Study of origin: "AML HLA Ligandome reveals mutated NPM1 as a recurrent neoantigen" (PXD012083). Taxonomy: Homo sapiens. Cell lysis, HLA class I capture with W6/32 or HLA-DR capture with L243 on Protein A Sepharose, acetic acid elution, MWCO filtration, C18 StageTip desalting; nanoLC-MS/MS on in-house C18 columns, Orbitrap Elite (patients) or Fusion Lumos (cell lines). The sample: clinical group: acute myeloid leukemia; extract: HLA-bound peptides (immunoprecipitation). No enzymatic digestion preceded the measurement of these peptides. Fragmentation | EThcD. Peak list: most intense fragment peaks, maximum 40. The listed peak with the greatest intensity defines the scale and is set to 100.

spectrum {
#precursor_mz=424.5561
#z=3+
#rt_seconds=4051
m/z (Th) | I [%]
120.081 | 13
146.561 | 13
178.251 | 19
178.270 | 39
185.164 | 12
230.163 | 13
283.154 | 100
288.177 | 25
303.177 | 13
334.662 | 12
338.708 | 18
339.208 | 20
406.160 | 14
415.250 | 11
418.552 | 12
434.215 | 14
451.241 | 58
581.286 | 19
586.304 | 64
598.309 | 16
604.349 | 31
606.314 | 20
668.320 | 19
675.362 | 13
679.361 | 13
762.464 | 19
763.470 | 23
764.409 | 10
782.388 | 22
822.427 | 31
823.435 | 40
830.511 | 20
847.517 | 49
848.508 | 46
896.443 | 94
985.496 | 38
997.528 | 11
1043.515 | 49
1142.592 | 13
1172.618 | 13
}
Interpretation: NRYFSPNFKV, probability 0.99
Modified residues: none
Theoretical neutral mass: 1270.6459 Da
Bonds covered: 8 of 9
Taxon: Homo sapiens
Observed mass: 1270.646 Da
Order not fixed by the main ion series: N1-R2
Peak labels:
ion	m/z
immonium F	120.08
z2	230.16
c2	288.18
b5 2+	334.66
precursor-H2O 3+	418.55
b3	434.22
c3	451.24
b4	581.29
c9 2+	586.30
c4	598.31
y5	604.35
b5	668.32
z6	675.36
c6	782.39
z7	822.43
z7+H	823.44
c7	896.44
z8	985.50
c8	1043.52